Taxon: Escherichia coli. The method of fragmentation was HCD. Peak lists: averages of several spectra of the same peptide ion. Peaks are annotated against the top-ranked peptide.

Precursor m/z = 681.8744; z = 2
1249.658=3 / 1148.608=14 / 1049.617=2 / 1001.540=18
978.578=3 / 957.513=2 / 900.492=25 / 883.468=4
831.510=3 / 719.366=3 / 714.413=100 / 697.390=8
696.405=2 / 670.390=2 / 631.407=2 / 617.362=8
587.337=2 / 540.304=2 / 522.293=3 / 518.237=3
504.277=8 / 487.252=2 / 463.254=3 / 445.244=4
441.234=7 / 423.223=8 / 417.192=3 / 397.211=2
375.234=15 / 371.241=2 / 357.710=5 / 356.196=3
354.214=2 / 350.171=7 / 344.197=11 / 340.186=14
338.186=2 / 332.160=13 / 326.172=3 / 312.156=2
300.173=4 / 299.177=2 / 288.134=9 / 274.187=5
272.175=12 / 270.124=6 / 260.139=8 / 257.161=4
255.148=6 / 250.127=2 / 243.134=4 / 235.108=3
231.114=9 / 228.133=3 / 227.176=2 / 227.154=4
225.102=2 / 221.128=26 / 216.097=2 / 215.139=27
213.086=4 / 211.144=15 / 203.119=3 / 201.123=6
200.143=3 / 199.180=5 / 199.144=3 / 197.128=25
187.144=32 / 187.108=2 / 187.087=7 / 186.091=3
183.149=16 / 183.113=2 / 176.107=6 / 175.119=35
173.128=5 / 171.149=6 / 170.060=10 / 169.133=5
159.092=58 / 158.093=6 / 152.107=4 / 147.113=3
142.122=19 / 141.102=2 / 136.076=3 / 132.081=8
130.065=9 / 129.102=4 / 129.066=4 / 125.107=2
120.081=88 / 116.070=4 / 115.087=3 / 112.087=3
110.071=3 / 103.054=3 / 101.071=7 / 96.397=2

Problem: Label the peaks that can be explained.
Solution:
  714.413 y6
  120.081 imm F
  159.092 imm W
  175.119 y1
  187.144 a2
  215.139 b2
  900.492 y7
  197.128 b2-H2O
  1001.540 y8
  183.149 internal PL-CO
  211.144 internal PL
  375.234 y3
  340.186 internal PLE
  1148.608 y9
  332.160 internal TFT-H2O
  344.197 b3-H2O
  288.134 internal TW
  697.390 y6-NH3
  504.277 y4
  617.362 y5
  260.139 internal TW-CO
  441.234 internal PLET
  350.171 internal TFT
  270.124 internal TW-H2O
  158.093 y1-NH3
  201.123 internal TV
  357.710 y6^2+
  173.128 internal TV-CO
  274.187 y2
  445.244 b4-H2O
  257.161 y2-NH3
  883.468 y7-NH3
  243.134 internal LE
  1249.658 y10
  112.087 imm R-NH3
  463.254 b4
  183.113 internal TV-H2O
  540.304 internal PLETV
  696.405 y6-H2O
  487.252 y4-NH3

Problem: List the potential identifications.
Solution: ITFTWPLETVR (confidence 99%)